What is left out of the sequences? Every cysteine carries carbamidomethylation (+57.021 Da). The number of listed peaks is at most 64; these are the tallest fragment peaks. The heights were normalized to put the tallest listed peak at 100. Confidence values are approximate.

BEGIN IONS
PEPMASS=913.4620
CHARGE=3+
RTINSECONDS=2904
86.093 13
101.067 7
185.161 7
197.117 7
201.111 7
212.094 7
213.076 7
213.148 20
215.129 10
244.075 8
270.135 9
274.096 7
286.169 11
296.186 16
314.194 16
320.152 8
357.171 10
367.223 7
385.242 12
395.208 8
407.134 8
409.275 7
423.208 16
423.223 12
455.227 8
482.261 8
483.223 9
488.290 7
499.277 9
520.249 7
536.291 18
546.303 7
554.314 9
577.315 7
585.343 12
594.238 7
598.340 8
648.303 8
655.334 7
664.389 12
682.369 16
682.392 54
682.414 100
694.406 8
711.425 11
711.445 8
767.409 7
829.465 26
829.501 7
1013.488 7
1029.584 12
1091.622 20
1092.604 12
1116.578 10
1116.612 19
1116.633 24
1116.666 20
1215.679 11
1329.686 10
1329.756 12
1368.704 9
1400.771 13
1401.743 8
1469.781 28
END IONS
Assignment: LDQYYGVLAFVTNYPNLYDTLKK (confidence 60%)
Precursor neutral mass: 2737.364 Da
Marked peaks:
* 1091.622 = y9
* 546.303 = y9(2+)
* 1368.704 = y11
* 1469.781 = y12
* 357.171 = b3
* 520.249 = b4

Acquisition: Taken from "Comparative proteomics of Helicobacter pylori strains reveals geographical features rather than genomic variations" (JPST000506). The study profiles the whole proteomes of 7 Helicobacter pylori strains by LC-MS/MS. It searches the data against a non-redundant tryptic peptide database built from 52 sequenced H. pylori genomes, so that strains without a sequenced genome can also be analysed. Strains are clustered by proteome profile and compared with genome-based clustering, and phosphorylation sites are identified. The peptides result from digestion with trypsin.